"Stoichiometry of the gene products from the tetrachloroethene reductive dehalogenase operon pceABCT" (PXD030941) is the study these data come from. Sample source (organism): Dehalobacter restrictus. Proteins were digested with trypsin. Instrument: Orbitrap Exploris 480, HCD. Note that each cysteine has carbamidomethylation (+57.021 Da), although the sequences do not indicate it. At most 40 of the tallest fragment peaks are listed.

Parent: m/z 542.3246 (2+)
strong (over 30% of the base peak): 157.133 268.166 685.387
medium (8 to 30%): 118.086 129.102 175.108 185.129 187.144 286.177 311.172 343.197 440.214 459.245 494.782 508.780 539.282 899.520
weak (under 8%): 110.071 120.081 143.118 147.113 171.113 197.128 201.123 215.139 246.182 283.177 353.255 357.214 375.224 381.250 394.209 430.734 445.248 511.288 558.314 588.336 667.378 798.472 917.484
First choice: AITIPGGVEVK, 0.99
Mods: none; Elemental formula: C49H86N12O15; Precursor error: +1.0 ppm; Backbone bonds with an ion: 7 of 10; Precursor neutral mass: 1082.635 Da; Order not fixed by the main ion series: A1-I2, G6-V8
Identified fragments:
129.102 → y1-H2O
147.113 → y1
157.133 → a2
185.129 → b2
187.144 → int IT-CO
197.128 → int IT-H2O
215.139 → int IT
246.182 → y2
268.166 → b3-H2O
286.177 → b3
311.172 → int PGGV
343.197 → y7(2+)
357.214 → y3-H2O
375.224 → y3
381.250 → b4-H2O
440.214 → int PGGVE
539.282 → int PGGVEV
588.336 → y6
667.378 → y7-H2O
685.387 → y7
798.472 → y8
899.520 → y9